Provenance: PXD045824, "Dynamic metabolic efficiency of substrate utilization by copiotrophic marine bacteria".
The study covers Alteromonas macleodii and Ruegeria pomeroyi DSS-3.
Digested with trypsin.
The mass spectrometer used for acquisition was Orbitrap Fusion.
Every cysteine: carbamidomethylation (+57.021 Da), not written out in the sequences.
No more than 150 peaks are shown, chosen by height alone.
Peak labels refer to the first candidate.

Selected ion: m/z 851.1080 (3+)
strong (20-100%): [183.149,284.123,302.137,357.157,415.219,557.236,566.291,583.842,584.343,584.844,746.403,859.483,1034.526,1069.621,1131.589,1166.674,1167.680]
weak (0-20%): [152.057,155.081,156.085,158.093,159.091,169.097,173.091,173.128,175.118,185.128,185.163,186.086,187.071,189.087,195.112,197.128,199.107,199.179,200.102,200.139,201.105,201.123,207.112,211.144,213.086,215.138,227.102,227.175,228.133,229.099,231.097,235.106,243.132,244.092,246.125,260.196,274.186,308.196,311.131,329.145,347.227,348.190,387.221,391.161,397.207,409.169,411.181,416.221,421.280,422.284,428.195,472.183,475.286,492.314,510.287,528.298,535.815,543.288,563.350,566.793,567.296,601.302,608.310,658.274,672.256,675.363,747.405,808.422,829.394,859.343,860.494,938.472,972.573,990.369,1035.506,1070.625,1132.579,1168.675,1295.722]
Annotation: 260.196: y2 +LK, 347.227: y3 +S, 475.286: y4 +Q, 675.363: y6 +AE, 746.403: y7 +A, 859.483: y8 +I, 972.573: y9 +L, 1069.621: y10 +P, 1166.674: y11 +P, 583.842: y11++, 1295.722: y12 +E, 173.091: b2 +AT, 302.137: b3 +E, 415.219: b4 +I, 528.298: b5 +I, 829.394: b7 +WD, 155.081: b2-H2O, 284.123: b3-H2O, 397.207: b4-H2O, 510.287: b5-H2O, 387.221: a4, 173.128: int(SL-CO), 183.149: int(PL-CO), 185.128: int(IA), 195.112: int(PP), 199.107: int(EP-CO), 199.179: int(II-CO), 200.102: int(QA), 201.105: int(PM-CO), 201.123: int(SL), 211.144: int(PL), 213.086: int(DP), 215.138: int(EI-CO), 227.102: int(EP), 227.175: int(II), 229.099: int(PM), 231.097: int(TE), 243.132: int(EI), 308.196: int(PPL), 329.145: int(QAE), 357.157: int(PMQ), 421.280: int(PPLI), 428.195: int(PMQA), 472.183: int(DPMQ), 492.314: int(PPLIA), 557.236: int(PMQAE), 563.350: int(PPLIAA), 159.091: immonium W, 156.085: b2-H2O M+1, 416.221: b4 M+1, 422.284: int(PPLI) M+1, 584.343: y11++ M+1, 584.844: y11++ M+2, 747.405: y7 M+1, 860.494: y8 M+1, 1070.625: y10 M+1, 1167.680: y11 M+1, 1168.675: y11 M+2
Assignment: ATEIIWDPMQAEPPLIAAEQSLK [99%]
Molecular formula: C115H183N27O36S; Precursor error: -0.7 ppm; Matched intensity: 75%; Backbone bonds with an ion: 15 of 22; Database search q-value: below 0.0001; From protein: Transporter, AcrB/AcrD/AcrF family (SPO2332, Q5LR00); Residues: 1234-1256; Organism: Ruegeria pomeroyi; Order not fixed by the main ion series: A1-T2, W6-D7, P8-A11, A18-E19, L22-K23